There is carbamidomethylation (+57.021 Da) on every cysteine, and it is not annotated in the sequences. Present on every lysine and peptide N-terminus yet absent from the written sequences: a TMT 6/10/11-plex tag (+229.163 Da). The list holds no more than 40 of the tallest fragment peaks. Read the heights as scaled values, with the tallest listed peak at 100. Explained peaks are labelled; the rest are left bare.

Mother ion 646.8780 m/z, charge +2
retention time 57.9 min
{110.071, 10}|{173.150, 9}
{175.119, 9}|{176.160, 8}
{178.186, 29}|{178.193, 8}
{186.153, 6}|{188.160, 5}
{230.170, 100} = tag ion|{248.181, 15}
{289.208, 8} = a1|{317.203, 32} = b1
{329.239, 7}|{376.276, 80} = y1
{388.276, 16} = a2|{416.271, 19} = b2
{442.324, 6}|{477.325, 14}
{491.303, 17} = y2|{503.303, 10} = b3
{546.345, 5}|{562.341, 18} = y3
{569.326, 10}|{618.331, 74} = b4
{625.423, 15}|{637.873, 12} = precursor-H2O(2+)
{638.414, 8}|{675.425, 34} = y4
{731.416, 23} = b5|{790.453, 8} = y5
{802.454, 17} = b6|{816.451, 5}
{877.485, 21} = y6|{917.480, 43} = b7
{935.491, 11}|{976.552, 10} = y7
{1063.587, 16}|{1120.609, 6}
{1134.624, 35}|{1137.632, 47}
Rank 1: SVSDLADK
Reliability: 99%
Modified residues: only the fixed ones | Calculated monoisotopic mass: 1291.7389 Da | Intensity explained: 65% | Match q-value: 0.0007 | From protein: MICOS complex subunit MIC60 (IMMT, Q16891) | Protein positions: 388-395 | Specificity: one end was not made by the enzyme

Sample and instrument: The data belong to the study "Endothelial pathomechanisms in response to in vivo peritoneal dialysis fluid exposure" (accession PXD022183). The sample is from Homo sapiens. The enzyme used for digestion was trypsin. Fragmentation by HCD; spectra measured on Q Exactive.